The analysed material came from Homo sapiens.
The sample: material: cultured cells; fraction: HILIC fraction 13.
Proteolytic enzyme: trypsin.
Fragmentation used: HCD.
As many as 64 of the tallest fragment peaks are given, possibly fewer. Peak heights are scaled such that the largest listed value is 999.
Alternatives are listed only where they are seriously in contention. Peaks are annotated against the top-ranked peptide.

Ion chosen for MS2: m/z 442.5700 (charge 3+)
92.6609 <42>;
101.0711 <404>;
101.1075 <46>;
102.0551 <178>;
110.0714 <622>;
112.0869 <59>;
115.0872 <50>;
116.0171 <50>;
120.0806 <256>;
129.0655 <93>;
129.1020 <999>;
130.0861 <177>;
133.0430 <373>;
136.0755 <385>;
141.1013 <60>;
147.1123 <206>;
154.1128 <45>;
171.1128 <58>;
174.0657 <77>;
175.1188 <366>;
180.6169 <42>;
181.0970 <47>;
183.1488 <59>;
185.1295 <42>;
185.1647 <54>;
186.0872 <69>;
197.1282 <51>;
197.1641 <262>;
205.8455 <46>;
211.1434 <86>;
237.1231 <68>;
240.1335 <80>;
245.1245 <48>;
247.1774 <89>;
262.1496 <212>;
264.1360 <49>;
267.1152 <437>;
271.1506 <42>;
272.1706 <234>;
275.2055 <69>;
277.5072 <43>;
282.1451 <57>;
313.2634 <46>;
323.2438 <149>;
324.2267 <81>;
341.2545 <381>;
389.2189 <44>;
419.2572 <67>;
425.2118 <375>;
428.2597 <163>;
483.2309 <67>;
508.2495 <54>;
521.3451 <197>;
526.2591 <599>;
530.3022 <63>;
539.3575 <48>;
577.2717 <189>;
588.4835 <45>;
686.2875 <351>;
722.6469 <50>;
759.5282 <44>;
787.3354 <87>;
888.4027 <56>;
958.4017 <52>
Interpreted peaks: a1 at 101.1075 | imm(R-NH3) at 112.0869 | imm(C(cam)) at 133.0430 | imm(Y) at 136.0755 | y1 at 175.1188 | b2-NH3 at 211.1434 | y2-NH3 at 245.1245 | y2 at 262.1496 | a3 at 313.2634 | b3-H2O at 323.2438 | b3-NH3 at 324.2267 | b3 at 341.2545 | y3 at 425.2118 | y4-H2O at 508.2495 | b5-H2O at 521.3451 | y4 at 526.2591 | b5 at 539.3575 | y5 at 686.2875 | y6 at 787.3354
Ranked matches:
- KVIPTTC[Carbamidomethyl]TYSR | 90%
Modified residues: carbamidomethylation on C7
Formula: C57H96N16O18S
Theoretical neutral mass: 1324.6809 Da
Backbone bonds with an ion: 7 of 10
Neutral mass: 1324.688 Da